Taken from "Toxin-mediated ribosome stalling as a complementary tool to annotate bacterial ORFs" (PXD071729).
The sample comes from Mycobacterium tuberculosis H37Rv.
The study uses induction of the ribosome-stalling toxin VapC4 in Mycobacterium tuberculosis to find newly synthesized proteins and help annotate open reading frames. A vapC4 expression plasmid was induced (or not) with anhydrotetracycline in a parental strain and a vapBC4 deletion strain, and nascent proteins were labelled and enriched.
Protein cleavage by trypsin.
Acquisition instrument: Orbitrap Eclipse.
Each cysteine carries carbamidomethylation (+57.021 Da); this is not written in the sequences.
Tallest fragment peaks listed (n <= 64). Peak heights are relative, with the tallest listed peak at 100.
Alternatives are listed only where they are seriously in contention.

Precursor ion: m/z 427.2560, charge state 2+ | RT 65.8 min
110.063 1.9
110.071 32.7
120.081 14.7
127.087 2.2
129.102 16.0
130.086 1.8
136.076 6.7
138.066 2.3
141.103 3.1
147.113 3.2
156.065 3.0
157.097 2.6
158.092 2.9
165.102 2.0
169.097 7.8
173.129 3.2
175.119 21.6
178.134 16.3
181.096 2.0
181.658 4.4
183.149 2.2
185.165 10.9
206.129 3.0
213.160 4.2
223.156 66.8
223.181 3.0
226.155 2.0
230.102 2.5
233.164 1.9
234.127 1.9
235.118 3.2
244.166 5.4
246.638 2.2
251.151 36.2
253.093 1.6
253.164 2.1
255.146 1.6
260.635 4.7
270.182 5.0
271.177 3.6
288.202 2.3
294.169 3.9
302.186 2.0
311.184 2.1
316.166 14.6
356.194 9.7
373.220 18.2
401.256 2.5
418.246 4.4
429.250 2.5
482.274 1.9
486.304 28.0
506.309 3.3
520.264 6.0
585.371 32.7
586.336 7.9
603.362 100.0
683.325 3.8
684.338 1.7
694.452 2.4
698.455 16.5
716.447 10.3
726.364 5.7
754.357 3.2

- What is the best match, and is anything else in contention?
  HLPAFLR
Confidence: 99%

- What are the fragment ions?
  y5	603.362
a2	223.156
b2	251.151
immonium H	110.071
y1	175.119
immonium F	120.081
internal-PAF	316.166
y6	716.447
y5-NH3	586.336
internal-PA	169.097
y2-NH3	271.177
y4	506.309
internal-PA-CO	141.103
y1-NH3	158.092
internal-LPAF	429.250
y2	288.202
y5++	302.186
Probably mixed in: GVIVIPTR (2+), giving b2 157.097, b3 270.182, y3 373.220, y4 486.304, y5 585.371, y6 698.455